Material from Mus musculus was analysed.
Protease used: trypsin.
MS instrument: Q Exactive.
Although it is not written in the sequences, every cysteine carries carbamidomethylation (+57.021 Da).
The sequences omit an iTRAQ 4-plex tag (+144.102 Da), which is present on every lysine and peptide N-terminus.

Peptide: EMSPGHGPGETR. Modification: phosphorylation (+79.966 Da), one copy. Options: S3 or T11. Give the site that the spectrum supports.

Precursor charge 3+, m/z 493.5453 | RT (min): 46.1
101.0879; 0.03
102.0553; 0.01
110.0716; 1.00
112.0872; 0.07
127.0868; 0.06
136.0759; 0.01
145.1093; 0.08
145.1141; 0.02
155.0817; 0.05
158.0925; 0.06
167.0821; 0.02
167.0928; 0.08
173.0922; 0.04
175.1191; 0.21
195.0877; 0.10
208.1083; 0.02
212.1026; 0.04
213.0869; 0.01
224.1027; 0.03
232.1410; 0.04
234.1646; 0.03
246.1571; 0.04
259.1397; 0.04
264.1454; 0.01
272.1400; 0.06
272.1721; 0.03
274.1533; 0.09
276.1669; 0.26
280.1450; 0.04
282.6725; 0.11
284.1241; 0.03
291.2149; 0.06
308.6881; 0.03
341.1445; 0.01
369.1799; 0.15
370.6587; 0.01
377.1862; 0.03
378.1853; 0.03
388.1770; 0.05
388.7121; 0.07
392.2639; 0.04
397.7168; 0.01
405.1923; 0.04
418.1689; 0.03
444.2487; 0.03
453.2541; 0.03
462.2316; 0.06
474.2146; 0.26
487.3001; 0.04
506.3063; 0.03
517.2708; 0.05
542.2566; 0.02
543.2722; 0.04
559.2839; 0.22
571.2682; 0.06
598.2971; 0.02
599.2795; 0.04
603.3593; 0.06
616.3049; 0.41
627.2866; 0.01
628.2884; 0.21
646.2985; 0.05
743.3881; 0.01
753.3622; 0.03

The modification sits at S3, so the peptide is EMS[Phospho]PGHGPGETR. Judged by y(2) at 276.1669, y(5) at 559.2839 and y(6) at 616.3049, the fit is to S3 and not to T11.

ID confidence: 99%
Fragment matches: 102.0553 E immonium, 110.0716 H immonium, 112.0872 R-NH3 immonium, 127.0868 int(PG-CO), 145.1093 cleaved tag, 155.0817 int(PG), 158.0925 y(1)-NH3, 167.0928 int(GH-CO), 175.1191 y(1), 195.0877 int(GH), 212.1026 int(GPG), 246.1571 a(1), 259.1397 y(2)-NH3, 274.1533 b(1), 276.1669 y(2), 280.1450 y(5)^2, 284.1241 int(PGE), 341.1445 int(GPGE), 377.1862 y(7)^2, 405.1923 b(2), 462.2316 y(4), 474.2146 b(3)-H3PO4, 542.2566 y(5)-NH3, 559.2839 y(5), 571.2682 b(4)-H3PO4, 598.2971 y(6)-H2O, 599.2795 y(6)-NH3, 616.3049 y(6), 628.2884 b(5)-H3PO4, 753.3622 y(7)